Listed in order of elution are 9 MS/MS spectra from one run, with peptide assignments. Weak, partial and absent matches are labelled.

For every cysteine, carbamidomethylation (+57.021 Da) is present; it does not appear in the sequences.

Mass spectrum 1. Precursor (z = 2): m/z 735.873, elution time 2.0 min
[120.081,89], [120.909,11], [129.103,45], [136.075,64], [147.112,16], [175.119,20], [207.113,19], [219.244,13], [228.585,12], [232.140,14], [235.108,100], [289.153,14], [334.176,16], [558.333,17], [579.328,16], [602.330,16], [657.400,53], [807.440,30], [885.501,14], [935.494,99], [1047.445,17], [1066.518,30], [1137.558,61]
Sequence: YAVAMGAEVSVFAR
Est. probability: 99%
Also possible: n/a
Theoretical neutral mass: 1469.7337 Da; Observed mass: 1469.731 Da
Peak assignments: 120.081 is immonium F, 136.075 is immonium Y, 175.119 is y1, 207.113 is a2, 235.108 is b2, 334.176 is b3, 579.328 is y5, 807.440 is y7, 935.494 is y9, 1066.518 is y10, 1137.558 is y11

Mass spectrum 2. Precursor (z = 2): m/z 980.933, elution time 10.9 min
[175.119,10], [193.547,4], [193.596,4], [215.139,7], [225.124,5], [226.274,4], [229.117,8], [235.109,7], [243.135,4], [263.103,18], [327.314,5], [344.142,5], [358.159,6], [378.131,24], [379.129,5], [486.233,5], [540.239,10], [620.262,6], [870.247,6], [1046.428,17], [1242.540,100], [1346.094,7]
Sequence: ELDFDVPVGNYGDSYDR
Est. probability: 90%
Also possible: n/a
Theoretical neutral mass: 1959.8487 Da; Species: Helicobacter pylori; Observed mass: 1959.851 Da
Peak assignments: 175.119 is y1, 215.139 is a2, 225.124 is b2-H2O, 229.117 is internal-LD, 235.109 is internal-DF-CO, 243.135 is b2, 263.103 is internal-DF, 358.159 is b3, 378.131 is internal-DFD, 379.129 is internal-DFD 13C, 540.239 is y4, 620.262 is b5, 1046.428 is y9, 1242.540 is y11

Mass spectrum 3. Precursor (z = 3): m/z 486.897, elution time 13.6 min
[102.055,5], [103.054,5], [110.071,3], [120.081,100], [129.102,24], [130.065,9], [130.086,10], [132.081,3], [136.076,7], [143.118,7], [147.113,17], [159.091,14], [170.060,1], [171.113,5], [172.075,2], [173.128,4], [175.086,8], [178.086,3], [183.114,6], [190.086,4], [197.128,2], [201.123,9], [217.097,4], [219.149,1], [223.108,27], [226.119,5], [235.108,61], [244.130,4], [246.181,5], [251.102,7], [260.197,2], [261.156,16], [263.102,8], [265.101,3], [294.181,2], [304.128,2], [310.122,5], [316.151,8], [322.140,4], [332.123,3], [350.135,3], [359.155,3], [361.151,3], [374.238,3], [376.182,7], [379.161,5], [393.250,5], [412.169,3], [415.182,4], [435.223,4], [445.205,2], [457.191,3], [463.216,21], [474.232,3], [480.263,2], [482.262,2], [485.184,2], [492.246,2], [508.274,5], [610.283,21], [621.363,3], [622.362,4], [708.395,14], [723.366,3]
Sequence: SYAGLEDIFSDNK
Est. probability: 99%
Also possible: n/a
Theoretical neutral mass: 1457.6674 Da; Observed mass: 1457.669 Da
Peak assignments: 102.055 is immonium E, 120.081 is immonium F, 129.102 is y1-H2O, 130.086 is y1-NH3, 136.076 is immonium Y, 143.118 is internal-GL-CO, 147.113 is y1, 171.113 is internal-GL, 223.108 is a2, 235.108 is internal-YA, 244.130 is y2-NH3, 251.102 is b2, 261.156 is y2, 304.128 is b3-H2O, 322.140 is b3, 332.123 is internal-FSD-H2O, 350.135 is internal-FSD, 359.155 is y3-NH3, 361.151 is b4-H2O, 376.182 is y3, 379.161 is b4, 415.182 is internal-GLED, 445.205 is y4-H2O, 463.216 is y4, 474.232 is b5-H2O, 492.246 is b5, 610.283 is y5, 723.366 is y6

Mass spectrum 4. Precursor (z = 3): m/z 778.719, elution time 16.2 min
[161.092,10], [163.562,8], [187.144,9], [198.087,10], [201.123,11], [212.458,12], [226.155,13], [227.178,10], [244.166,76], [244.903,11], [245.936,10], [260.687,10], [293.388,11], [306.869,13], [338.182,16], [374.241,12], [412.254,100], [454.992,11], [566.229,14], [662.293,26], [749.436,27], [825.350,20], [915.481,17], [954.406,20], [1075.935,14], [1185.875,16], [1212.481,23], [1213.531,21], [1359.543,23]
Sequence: RMESSAYEEEFLLSHIPAPK
Est. probability: 90%
Also possible: n/a
Theoretical neutral mass: 2333.1362 Da; Species: Helicobacter pylori; Observed mass: 2333.135 Da
Peak assignments: 201.123 is internal-LS, 226.155 is y2-H2O, 227.178 is internal-LL, 244.166 is y2, 338.182 is internal-LSH, 374.241 is internal-FLL, 412.254 is y4, 662.293 is b6, 749.436 is y7, 825.350 is b7, 954.406 is b8, 1212.481 is b10, 1359.543 is b11

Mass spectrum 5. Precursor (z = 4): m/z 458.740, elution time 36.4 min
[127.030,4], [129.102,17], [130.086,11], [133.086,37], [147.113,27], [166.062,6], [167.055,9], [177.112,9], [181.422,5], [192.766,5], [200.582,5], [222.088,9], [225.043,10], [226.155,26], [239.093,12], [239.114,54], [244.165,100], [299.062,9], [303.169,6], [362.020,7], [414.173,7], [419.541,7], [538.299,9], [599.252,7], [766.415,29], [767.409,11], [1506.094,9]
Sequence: ITHTTFEHVLDFFPK
Est. probability: 90%
Also possible: n/a
Theoretical neutral mass: 1830.9305 Da; Species: Helicobacter pylori; Observed mass: 1830.931 Da
Peak assignments: 129.102 is y1-H2O, 130.086 is y1-NH3, 147.113 is y1, 226.155 is y2-H2O, 244.165 is y2, 414.173 is internal-FEH, 538.299 is y4, 766.415 is y6, 767.409 is y6 13C

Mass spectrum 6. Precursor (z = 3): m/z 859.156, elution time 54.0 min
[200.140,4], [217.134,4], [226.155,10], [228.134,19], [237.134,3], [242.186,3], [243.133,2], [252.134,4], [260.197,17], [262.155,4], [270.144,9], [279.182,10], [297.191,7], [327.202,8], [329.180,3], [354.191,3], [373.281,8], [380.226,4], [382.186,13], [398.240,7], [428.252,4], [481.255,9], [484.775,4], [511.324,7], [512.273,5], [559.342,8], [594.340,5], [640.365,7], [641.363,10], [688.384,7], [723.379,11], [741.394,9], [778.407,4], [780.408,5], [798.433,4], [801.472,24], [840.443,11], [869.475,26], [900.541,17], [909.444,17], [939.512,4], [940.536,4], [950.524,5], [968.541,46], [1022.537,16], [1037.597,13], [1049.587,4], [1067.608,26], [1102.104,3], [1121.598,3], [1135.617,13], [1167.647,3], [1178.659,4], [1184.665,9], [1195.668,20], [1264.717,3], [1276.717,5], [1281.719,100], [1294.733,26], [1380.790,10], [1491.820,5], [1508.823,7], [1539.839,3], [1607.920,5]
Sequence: KPATLETGAVVQVPFHVLEGEIIK
Est. probability: 99%
Also possible: n/a
Theoretical neutral mass: 2574.4421 Da; Species: Helicobacter pylori; Observed mass: 2574.446 Da
Peak assignments: 200.140 is internal-VQ-CO, 226.155 is b2, 228.134 is internal-VQ, 237.134 is internal-HV, 242.186 is y2-H2O, 243.133 is internal-LE, 252.134 is internal-PAT-H2O, 260.197 is y2, 270.144 is internal-PAT, 279.182 is b3-H2O, 297.191 is b3, 327.202 is internal-VVQ, 329.180 is internal-TGAV, 373.281 is y3, 380.226 is b4-H2O, 382.186 is internal-PFH, 398.240 is b4, 481.255 is internal-VPFH, 484.775 is b10++, 511.324 is b5, 512.273 is internal-PATLE, 559.342 is y5, 594.340 is internal-PFHVL, 640.365 is b6, 641.363 is y11++, 688.384 is y6, 723.379 is internal-PFHVLE, 798.433 is b8, 801.472 is y7, 869.475 is b9, 900.541 is y8, 940.536 is a10, 950.524 is b10-H2O, 968.541 is b10, 1037.597 is y9, 1049.587 is b11-H2O, 1067.608 is b11, 1167.647 is y10-NH3, 1184.665 is y10, 1195.668 is b12, 1276.717 is b13-H2O, 1281.719 is y11, 1294.733 is b13, 1380.790 is y12, 1491.820 is y13-NH3, 1607.920 is y14

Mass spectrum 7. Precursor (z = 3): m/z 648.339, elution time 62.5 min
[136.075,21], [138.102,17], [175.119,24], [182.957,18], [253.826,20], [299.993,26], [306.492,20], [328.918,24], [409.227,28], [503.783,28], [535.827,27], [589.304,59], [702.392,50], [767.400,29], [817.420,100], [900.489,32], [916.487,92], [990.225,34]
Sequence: ENQLANLMIVDLNAQTR
Est. probability: 90%
Also possible: n/a
Theoretical neutral mass: 1941.9942 Da; Species: Helicobacter pylori; Observed mass: 1941.995 Da
Peak assignments: 175.119 is y1, 589.304 is y5, 702.392 is y6, 817.420 is y7, 916.487 is y8

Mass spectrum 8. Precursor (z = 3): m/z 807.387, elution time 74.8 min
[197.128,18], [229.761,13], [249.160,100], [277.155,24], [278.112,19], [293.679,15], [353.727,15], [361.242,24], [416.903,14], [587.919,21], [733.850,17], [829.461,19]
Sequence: IYNYNFESHFFEPIEETIK
Est. probability: 60%
Also possible: n/a
Observed mass: 2419.139 Da
Peak assignments: 249.160 is a2, 277.155 is b2, 278.112 is internal-YN, 361.242 is y3, 829.461 is y7

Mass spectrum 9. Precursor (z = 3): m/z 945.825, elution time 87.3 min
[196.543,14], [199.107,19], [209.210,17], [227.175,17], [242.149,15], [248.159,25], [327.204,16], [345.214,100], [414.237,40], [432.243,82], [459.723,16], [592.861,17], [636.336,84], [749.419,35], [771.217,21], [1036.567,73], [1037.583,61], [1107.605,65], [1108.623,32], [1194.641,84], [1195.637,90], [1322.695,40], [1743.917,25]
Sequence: KSPTPPPFMTSTLQQSASSLLGFSPTK
Est. probability: 90%
Also possible: n/a
Theoretical neutral mass: 2834.4524 Da; Species: Helicobacter pylori; Observed mass: 2834.453 Da
Peak assignments: 199.107 is b2-NH3, 227.175 is internal-LL, 242.149 is internal-LQ, 248.159 is y2, 327.204 is y3-H2O, 345.214 is y3, 414.237 is b4, 432.243 is y4, 636.336 is y6, 749.419 is y7, 1036.567 is y10, 1037.583 is y10 13C, 1107.605 is y11, 1108.623 is y11 13C, 1194.641 is y12, 1195.637 is y12 13C, 1322.695 is y13

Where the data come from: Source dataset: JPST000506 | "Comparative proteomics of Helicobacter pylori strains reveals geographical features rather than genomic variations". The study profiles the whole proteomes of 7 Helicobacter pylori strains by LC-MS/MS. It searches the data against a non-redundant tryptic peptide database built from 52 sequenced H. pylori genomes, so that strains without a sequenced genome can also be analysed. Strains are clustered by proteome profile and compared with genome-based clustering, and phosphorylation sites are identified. Sample details: organism: Helicobacter pylori. The peptides result from digestion with trypsin.